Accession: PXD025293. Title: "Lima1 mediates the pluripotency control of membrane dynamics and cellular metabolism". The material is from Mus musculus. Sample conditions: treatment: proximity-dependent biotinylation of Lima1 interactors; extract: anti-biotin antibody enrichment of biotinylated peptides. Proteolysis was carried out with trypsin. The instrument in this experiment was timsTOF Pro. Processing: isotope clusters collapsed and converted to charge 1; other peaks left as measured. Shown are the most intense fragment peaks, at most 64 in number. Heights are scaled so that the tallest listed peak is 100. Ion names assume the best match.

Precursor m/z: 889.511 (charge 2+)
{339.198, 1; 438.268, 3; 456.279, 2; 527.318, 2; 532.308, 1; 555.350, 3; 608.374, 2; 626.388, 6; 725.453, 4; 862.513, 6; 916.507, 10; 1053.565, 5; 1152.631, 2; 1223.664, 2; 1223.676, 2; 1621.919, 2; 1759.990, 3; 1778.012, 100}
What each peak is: b5-H2O = 438.268; b5 = 456.279; y5 = 532.308; b6 = 555.350; b7-H2O = 608.374; b7 = 626.388; b8 = 725.453; b9 = 862.513; y9 = 916.507; y10 = 1053.565; y11 = 1152.631; y12 = 1223.676; y16 = 1621.919; parent = 1778.012
Suggested sequence: GVVSLVAVHPSTVNTLGK
Match confidence: very likely, 90%
Formula: C79H136N22O24 | Calculated monoisotopic mass: 1777.0098 Da | Matched intensity: 95% | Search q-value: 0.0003 | Protein's organism: Mus musculus | Order taken from the database: G1-V2, V3-L5, P10-V13, N14-K18